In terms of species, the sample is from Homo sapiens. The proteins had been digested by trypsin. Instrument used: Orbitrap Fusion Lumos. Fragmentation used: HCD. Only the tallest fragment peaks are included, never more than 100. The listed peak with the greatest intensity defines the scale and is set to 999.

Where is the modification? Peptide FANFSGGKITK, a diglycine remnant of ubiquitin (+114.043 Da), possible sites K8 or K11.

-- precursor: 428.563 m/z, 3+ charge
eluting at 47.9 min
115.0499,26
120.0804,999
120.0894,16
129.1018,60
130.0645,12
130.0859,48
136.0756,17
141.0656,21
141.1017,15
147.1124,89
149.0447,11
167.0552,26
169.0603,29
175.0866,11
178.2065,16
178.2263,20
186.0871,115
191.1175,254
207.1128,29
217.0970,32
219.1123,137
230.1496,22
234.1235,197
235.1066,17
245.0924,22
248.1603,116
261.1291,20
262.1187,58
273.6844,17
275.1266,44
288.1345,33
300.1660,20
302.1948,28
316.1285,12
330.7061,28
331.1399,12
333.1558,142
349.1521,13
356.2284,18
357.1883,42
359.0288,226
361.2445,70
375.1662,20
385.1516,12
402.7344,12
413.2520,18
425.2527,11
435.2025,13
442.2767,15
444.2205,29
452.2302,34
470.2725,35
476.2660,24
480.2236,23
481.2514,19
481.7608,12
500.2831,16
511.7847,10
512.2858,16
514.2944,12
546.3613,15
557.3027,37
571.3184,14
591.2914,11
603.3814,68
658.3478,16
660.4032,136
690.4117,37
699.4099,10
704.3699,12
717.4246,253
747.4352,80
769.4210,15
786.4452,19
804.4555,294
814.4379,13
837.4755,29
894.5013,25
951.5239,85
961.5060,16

Site: K8. Peptide: FANFSGGK(+114.04)ITK. K8 accounts for y1 at 147.1124, y2 at 248.1603 and y3 at 361.2445, which K11 cannot do.

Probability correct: 99%
Fragment assignments: internal-GG = 115.0499, immonium F = 120.0804, y1-H2O = 129.1018, y1-NH3 = 130.0859, y1 = 147.1124, internal-AN = 186.0871, a2 = 191.1175, internal-FS-CO = 207.1128, internal-FS-H2O = 217.0970, b2 = 219.1123, y2-H2O = 230.1496, internal-NF-CO = 234.1235, internal-FS = 235.1066, y2 = 248.1603, internal-NF = 262.1187, internal-GK(+114.04) = 300.1660, y4²⁺ = 302.1948, b3-NH3 = 316.1285, y5²⁺ = 330.7061, internal-NFS-H2O = 331.1399, b3 = 333.1558, internal-NFS = 349.1521, internal-K(+114.04)I = 356.2284, internal-GGK(+114.04) = 357.1883, y3 = 361.2445, y7²⁺ = 402.7344, internal-GK(+114.04)I = 413.2520, internal-SGGK(+114.04) = 444.2205, a4 = 452.2302, internal-GGK(+114.04)I = 470.2725, y8²⁺ = 476.2660, b4 = 480.2236, internal-GK(+114.04)IT = 514.2944, y4 = 603.3814, y5 = 660.4032, y6-H2O = 699.4099, y6 = 717.4246, y7-H2O = 786.4452, y7 = 804.4555, y8 = 951.5239